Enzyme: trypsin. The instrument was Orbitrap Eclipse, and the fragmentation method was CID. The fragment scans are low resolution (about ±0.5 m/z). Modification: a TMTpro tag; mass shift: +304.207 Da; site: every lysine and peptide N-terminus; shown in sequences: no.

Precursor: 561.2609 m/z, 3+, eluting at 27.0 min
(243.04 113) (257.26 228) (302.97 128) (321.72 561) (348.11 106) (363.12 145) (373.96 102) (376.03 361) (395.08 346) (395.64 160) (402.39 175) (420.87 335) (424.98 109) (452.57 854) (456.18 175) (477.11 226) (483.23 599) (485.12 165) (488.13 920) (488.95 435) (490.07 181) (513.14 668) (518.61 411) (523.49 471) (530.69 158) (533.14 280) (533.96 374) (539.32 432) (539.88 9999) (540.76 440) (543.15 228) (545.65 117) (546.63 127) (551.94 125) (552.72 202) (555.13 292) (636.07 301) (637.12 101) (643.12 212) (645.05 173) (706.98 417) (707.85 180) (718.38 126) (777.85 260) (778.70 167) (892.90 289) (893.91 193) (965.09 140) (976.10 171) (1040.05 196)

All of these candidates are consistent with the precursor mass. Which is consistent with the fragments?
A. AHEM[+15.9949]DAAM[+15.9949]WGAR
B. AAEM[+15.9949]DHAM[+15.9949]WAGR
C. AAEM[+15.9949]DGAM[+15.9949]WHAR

AHEM[+15.9949]DAAM[+15.9949]WGAR, choice A. Compare the matched b and y ions: 16 for A, 7 for B and 2 for C.

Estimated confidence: 99%
Peak labels:
b3++ 321.72
b1+ 376.03
b4++ 395.08
b5++ 452.57
b6++ 488.13
b2+ 513.14
b7++ 523.49
p-H2O+++ 555.13
y5+ 636.07
y5+ M+1 637.12
y6+ 706.98
y6+ M+1 707.85